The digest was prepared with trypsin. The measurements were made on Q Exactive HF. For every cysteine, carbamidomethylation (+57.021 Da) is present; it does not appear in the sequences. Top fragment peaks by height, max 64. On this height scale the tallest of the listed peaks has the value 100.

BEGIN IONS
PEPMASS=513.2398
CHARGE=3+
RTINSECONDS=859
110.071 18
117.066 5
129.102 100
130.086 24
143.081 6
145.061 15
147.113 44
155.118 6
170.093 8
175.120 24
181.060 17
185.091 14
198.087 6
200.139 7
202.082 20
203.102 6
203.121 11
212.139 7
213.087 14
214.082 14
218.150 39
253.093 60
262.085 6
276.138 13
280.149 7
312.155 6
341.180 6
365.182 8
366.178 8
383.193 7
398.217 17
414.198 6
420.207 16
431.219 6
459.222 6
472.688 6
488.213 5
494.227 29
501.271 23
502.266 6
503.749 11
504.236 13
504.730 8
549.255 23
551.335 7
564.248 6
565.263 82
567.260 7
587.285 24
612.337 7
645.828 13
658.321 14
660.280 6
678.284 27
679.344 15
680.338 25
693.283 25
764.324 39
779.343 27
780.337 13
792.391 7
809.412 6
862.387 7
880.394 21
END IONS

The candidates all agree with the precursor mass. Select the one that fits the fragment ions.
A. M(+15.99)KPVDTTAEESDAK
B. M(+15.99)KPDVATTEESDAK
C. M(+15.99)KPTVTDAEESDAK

Chosen: B (M(+15.99)KPDVATTEESDAK). The matched b and y ions number 7 for A, 11 for B and 6 for C.

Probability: 99%
What each peak is: y1-H2O at 129.10 | y1-NH3 at 130.09 | y1 at 147.11 | y2-H2O at 200.14 | b2-CH4SO at 212.14 | y2 at 218.15 | b2 at 276.14 | int PDV at 312.16 | int KPD at 341.18 | int PDVA at 383.19 | y4 at 420.21 | b4 at 488.21 | y5 at 549.26 | b5 at 587.29 | b6 at 658.32 | y6-H2O at 660.28 | y6 at 678.28 | y7 at 779.34 | y8-H2O at 862.39 | y8 at 880.39